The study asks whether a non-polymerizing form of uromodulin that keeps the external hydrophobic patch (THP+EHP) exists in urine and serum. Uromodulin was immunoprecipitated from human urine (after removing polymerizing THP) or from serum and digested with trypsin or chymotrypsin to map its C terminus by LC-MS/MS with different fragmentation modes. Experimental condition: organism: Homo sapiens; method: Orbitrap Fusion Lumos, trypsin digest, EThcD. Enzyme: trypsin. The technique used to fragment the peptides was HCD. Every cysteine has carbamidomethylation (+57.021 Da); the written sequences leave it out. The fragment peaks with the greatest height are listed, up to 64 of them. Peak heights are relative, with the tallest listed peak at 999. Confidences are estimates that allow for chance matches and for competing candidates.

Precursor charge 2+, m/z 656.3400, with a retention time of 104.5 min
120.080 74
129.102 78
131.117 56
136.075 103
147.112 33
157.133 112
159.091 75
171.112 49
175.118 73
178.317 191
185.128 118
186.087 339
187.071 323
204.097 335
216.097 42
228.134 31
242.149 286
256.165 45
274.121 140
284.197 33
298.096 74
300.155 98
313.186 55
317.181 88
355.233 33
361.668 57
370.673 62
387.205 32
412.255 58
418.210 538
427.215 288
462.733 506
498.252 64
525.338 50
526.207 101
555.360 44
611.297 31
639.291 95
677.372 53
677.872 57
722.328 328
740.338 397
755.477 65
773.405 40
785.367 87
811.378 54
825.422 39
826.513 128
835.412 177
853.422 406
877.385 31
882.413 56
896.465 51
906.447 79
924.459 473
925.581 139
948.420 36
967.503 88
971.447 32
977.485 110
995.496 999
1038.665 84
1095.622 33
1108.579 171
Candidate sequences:
#1 HCLDLTLAALQG, very high, 99%
Formula: C56H94N16O18S
Mass error: +0.1 ppm
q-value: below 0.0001
Neutral mass: 1310.665 Da
Order taken from the database: H1-C2, L3-D4, Q11-G12
Ions assigned: 157.133 = int. LA-CO | 185.128 = int. LA | 186.087 = y2-H2O+ | 187.071 = y2-NH3+ | 204.097 = y2+ | 242.149 = int. LQ | 256.165 = int. LAA | 274.121 = int. CL | 298.096 = b2+ | 300.155 = y3-NH3+ | 313.186 = int. ALQ | 317.181 = y3+ | 361.668 = b6-H2O++ | 370.673 = b6++ | 418.210 = b7-H2O++ | 427.215 = b7++ | 462.733 = b8++ | 498.252 = b9++ | 526.207 = b4+ | 611.297 = a5+ | 639.291 = b5+ | 722.328 = b6-H2O+ | 740.338 = b6+ | 825.422 = a7+ | 835.412 = b7-H2O+ | 853.422 = b7+ | 896.465 = a8+ | 906.447 = b8-H2O+ | 924.459 = b8+ | 967.503 = a9+ | 977.485 = b9-H2O+ | 995.496 = b9+ | 1108.579 = b10+